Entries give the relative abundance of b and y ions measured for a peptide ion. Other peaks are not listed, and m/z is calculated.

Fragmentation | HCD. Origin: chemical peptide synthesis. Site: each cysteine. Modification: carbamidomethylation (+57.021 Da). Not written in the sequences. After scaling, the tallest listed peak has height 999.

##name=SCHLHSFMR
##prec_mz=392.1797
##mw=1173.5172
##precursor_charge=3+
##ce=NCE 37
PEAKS
[790.40,334] "y6",
[677.32,760] "y5",
[635.27,18] "b5",
[540.26,999] "y4",
[498.21,39] "b4",
[464.23,21] "y7^2",
[453.23,345] "y3",
[395.71,20] "y6^2",
[385.13,221] "b3",
[339.16,154] "y5^2",
[306.16,379] "y2",
[248.07,52] "b2",
[227.12,23] "y3^2",
[175.12,818] "y1"

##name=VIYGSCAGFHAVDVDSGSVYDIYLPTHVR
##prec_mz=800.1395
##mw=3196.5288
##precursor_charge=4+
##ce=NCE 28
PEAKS
[1375.74,36] "y11",
[1276.67,231] "y10",
[1224.10,28] "y22^2",
[1122.06,35] "y20^2",
[1113.61,225] "y9",
[1100.49,36] "b21^2",
[1053.53,40] "y19^2",
[1042.97,18] "b20^2",
[1033.49,49] "y28^3",
[998.58,122] "y8",
[995.80,619] "y27^3",
[968.48,44] "y17^2",
[941.44,292] "y26^3",
[922.44,68] "y25^3",
[910.96,27] "y16^2",
[893.43,61] "y24^3",
[885.49,552] "y7",
[861.43,40] "y15^2",
[840.08,22] "y23^3",
[816.40,29] "y22^3",
[803.91,61] "y14^2",
[796.36,23] "b15^2",
[760.40,34] "y13^2",
[751.34,18] "b7",
[748.37,12] "y20^3",
[731.89,14] "y12^2",
[722.43,355] "y6",
[689.32,17] "b13^2",
[688.37,34] "y11^2",
[638.84,125] "y10^2",
[609.35,999] "y5",
[582.27,11] "b11^2",
[557.31,49] "y9^2",
[520.28,21] "b5",
[512.29,36] "y4",
[499.79,72] "y8^2",
[443.25,59] "y7^2",
[433.24,18] "b4",
[411.25,25] "y3",
[376.22,55] "b3",
[361.72,64] "y6^2",
[305.18,102] "y5^2",
[274.19,38] "y2",
[213.16,704] "b2",
[175.12,67] "y1"

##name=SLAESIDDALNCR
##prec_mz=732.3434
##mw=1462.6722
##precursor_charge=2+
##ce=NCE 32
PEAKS
[1263.56,413] "y11",
[1192.53,316] "y10",
[1063.48,863] "y9",
[976.45,409] "y8",
[863.37,999] "y7",
[748.34,414] "y6",
[633.31,501] "y5",
[601.32,9] "b6",
[562.28,209] "y4",
[532.25,9] "y9^2",
[488.24,61] "b5",
[449.19,286] "y3",
[401.20,128] "b4",
[335.15,128] "y2",
[272.16,421] "b3",
[201.12,847] "b2",
[175.12,84] "y1"

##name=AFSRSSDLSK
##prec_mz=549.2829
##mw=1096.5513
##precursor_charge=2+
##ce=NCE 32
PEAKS
[1026.52,3] "y9",
[951.45,83] "b9",
[879.45,19] "y8",
[864.42,106] "b8",
[751.34,253] "b7",
[636.32,15] "y6",
[636.31,15] "b6",
[549.29,999] "y5",
[549.28,999] "b5",
[513.76,13] "y9^2",
[476.23,7] "b9^2",
[462.26,13] "y4",
[462.25,13] "b4",
[440.23,8] "y8^2",
[432.71,3] "b8^2",
[376.17,5] "b7^2",
[347.23,79] "y3",
[234.14,120] "y2",
[219.11,11] "b2",
[147.11,95] "y1"

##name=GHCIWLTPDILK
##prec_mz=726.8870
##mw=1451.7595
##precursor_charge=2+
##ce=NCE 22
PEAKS
[1306.66,74] "b11",
[1258.69,739] "y10",
[1193.58,90] "b10",
[1098.66,376] "y9",
[1080.49,78] "b9",
[985.57,846] "y8",
[868.41,297] "b7",
[799.49,433] "y7",
[767.37,464] "b6",
[698.38,96] "y11^2",
[686.41,602] "y6",
[654.28,336] "b5",
[653.83,23] "b11^2",
[629.85,54] "y10^2",
[597.29,39] "b10^2",
[585.36,437] "y5",
[540.75,9] "b9^2",
[468.20,633] "b4",
[373.28,104] "y3",
[355.12,616] "b3",
[260.20,135] "y2",
[195.09,999] "b2",
[147.11,96] "y1"

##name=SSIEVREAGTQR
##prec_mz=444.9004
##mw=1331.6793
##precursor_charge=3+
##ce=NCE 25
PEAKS
[872.45,1] "b8",
[801.41,4] "b7",
[672.37,1] "b6",
[661.33,13] "y6",
[623.33,253] "y11^2",
[579.81,999] "y10^2",
[532.28,15] "y5",
[523.27,847] "y9^2",
[516.27,2] "b5",
[515.76,2] "b10^2",
[461.25,35] "y4",
[458.75,298] "y8^2",
[417.20,8] "b4",
[409.22,43] "y7^2",
[404.23,5] "y3",
[401.21,3] "b7^2",
[336.69,3] "b6^2",
[303.18,5] "y2",
[288.16,10] "b3",
[202.62,2] "y3^2",
[175.12,12] "y1",
[175.07,124] "b2"

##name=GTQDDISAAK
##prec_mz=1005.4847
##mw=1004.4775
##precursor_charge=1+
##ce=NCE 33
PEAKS
[859.38,61] "b9",
[847.42,55] "y8",
[788.34,90] "b8",
[719.36,129] "y7",
[717.30,105] "b7",
[630.27,169] "b6",
[604.33,290] "y6",
[517.19,365] "b5",
[489.30,448] "y5",
[402.16,149] "b4",
[376.22,999] "y4",
[289.19,262] "y3",
[287.14,69] "b3",
[218.15,186] "y2",
[159.08,55] "b2",
[147.11,114] "y1"

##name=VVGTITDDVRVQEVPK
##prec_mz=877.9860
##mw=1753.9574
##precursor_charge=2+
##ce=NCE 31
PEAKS
[1556.83,122] "y14",
[1511.81,405] "b14",
[1412.74,242] "b13",
[1398.76,72] "y12",
[1285.67,262] "y11",
[1283.70,23] "b12",
[1184.63,57] "y10",
[1155.64,36] "b11",
[1069.60,72] "y9",
[954.57,145] "y8",
[855.50,30] "y7",
[828.45,84] "y15^2",
[804.93,20] "b15^2",
[801.40,27] "b8",
[778.92,201] "y14^2",
[756.41,24] "b14^2",
[750.41,50] "y13^2",
[706.87,150] "b13^2",
[699.88,36] "y12^2",
[686.37,22] "b7",
[643.34,48] "y11^2",
[642.35,26] "b12^2",
[472.28,23] "y4",
[470.30,26] "b5",
[357.21,110] "b4",
[343.23,104] "y3",
[256.17,61] "b3",
[244.17,999] "y2",
[199.14,154] "b2",
[147.11,97] "y1"

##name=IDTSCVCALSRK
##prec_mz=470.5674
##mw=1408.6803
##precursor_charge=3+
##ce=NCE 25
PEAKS
[1080.53,7] "y9",
[993.50,11] "y8",
[907.36,3] "b8",
[836.33,1] "b7",
[833.47,25] "y7",
[734.40,77] "y6",
[676.30,3] "b6",
[648.81,999] "y11^2",
[632.29,2] "b11^2",
[591.29,799] "y10^2",
[577.23,8] "b5",
[574.37,48] "y5",
[540.77,156] "y9^2",
[503.33,32] "y4",
[497.25,73] "y8^2",
[417.24,12] "y7^2",
[417.20,2] "b4",
[390.25,35] "y3",
[367.70,14] "y6^2",
[330.17,10] "b3",
[303.21,6] "y2",
[287.69,3] "y5^2",
[252.17,4] "y4^2",
[229.12,157] "b2",
[147.11,10] "y1"

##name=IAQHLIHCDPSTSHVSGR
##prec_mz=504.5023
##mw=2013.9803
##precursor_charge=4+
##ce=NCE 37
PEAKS
[1202.52,178] "y11",
[1088.53,60] "b9",
[1042.49,163] "y10",
[927.46,964] "y9",
[830.41,384] "y8",
[783.38,47] "y14^2",
[743.38,382] "y7",
[726.84,101] "y13^2",
[676.41,140] "b6",
[670.29,397] "y12^2",
[642.33,395] "y6",
[634.64,46] "y17^3",
[601.76,63] "y11^2",
[568.27,164] "y15^3",
[563.33,280] "b5",
[555.30,443] "y5",
[544.77,219] "b9^2",
[521.75,36] "y10^2",
[464.24,932] "y9^2",
[450.25,260] "b4",
[447.20,153] "y12^3",
[418.24,999] "y4",
[415.71,206] "y8^2",
[372.19,155] "y7^2",
[321.67,118] "y6^2",
[319.17,763] "y3",
[278.15,342] "y5^2",
[232.14,98] "y2",
[185.13,195] "b2",
[175.12,216] "y1"

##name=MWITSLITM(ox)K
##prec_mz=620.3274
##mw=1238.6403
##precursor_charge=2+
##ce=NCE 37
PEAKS
[1108.61,14] "y9",
[922.53,242] "y8",
[809.44,348] "y7",
[708.40,147] "y6",
[621.36,79] "y5",
[532.26,30] "b4",
[508.28,171] "y4",
[431.21,63] "b3",
[395.20,579] "y3",
[318.13,999] "b2",
[294.15,224] "y2",
[147.11,95] "y1"

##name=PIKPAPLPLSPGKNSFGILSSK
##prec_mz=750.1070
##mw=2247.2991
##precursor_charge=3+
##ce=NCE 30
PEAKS
[1531.85,127] "y15",
[1434.80,21] "y14",
[1321.71,61] "y13",
[1234.68,201] "y12",
[1137.63,30] "y11",
[1076.13,14] "y21^2",
[1019.59,187] "y20^2",
[1014.63,68] "b10",
[955.54,999] "y19^2",
[952.51,93] "y9",
[927.60,23] "b9",
[908.03,59] "b18^2",
[907.01,74] "y18^2",
[871.50,295] "y17^2",
[851.49,18] "b17^2",
[838.47,50] "y8",
[822.98,27] "b16^2",
[822.97,27] "y16^2",
[766.43,285] "y15^2",
[751.43,41] "y7",
[717.47,111] "b7",
[661.36,106] "y13^2",
[648.91,9] "b13^2",
[617.84,262] "y12^2",
[604.37,65] "y6",
[569.32,19] "y11^2",
[547.34,12] "y5",
[540.81,17] "y10^2",
[507.82,23] "b10^2",
[507.33,87] "b5",
[464.30,30] "b9^2",
[436.29,16] "b4",
[434.26,106] "y4",
[407.76,57] "b8^2",
[359.24,36] "b7^2",
[339.24,222] "b3",
[321.18,135] "y3",
[302.69,17] "b6^2",
[234.14,76] "y2",
[211.14,445] "b2",
[147.11,46] "y1"

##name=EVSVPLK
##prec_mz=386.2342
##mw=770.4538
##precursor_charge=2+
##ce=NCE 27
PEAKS
[642.42,13] "y6",
[543.35,360] "y5",
[456.32,56] "y4",
[357.25,999] "y3",
[321.71,6] "y6^2",
[272.18,2] "y5^2",
[260.20,78] "y2",
[229.12,20] "b2",
[147.11,147] "y1"